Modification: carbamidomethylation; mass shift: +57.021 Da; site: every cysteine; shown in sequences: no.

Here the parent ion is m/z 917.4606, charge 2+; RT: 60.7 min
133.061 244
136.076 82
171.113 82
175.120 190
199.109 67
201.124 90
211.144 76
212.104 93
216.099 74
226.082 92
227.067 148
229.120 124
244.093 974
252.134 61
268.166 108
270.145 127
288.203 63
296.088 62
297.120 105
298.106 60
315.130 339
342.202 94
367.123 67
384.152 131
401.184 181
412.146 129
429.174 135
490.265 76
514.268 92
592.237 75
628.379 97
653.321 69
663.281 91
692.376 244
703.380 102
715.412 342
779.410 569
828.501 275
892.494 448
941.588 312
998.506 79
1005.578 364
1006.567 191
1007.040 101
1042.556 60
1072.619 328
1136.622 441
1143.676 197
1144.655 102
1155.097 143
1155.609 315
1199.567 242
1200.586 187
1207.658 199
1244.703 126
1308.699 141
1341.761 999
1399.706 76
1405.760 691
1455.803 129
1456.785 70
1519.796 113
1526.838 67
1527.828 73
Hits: {"DQANPTAMLLSGSM(+15.99)LLR": 0.99}
PTMs: oxidation on M14
Molecular formula: C76H132N22O26S2
Precursor error: -3.2 ppm
Intensity explained: 74%
Cleavages seen: 13 of 16
Organism: Gibberella zeae
Order not fixed by the main ion series: D1-Q2, S13-L15
Ions assigned: y13-CH4SO 1341.761; b2 244.093; y13 1405.760; y7 779.410; y8 892.494; y10 1136.622; y9 1005.578; y7-CH4SO 715.412; b3 315.130; y10-CH4SO 1072.619; y8-CH4SO 828.501; y6 692.376; b12 1199.567; y11 1207.658; y1 175.120; int. PTAM 401.184; b2-NH3 227.067; y12 1308.699; b4 429.174; y14-CH4SO 1455.803; b4-NH3 412.146; int. PTA 270.145; y12-CH4SO 1244.703; y14 1519.796; b3-H2O 297.120; y13²⁺ 703.380; y6-CH4SO 628.379; int. NP 212.104; int. PTAML 514.268; b2-H2O 226.082; int. LS 201.124; int. PT-CO 171.113; a2 216.099; y15-CH4SO 1526.838; int. PT 199.109; y2 288.203; int. PTA-H2O 252.134; b3-NH3 298.106

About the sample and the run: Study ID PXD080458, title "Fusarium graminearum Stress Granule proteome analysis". Organism: Fusarium graminearum. Conditions of this sample: extract: stress granule-enriched fraction. Proteolysis was carried out with trypsin. Mass spectrometer: Q Exactive.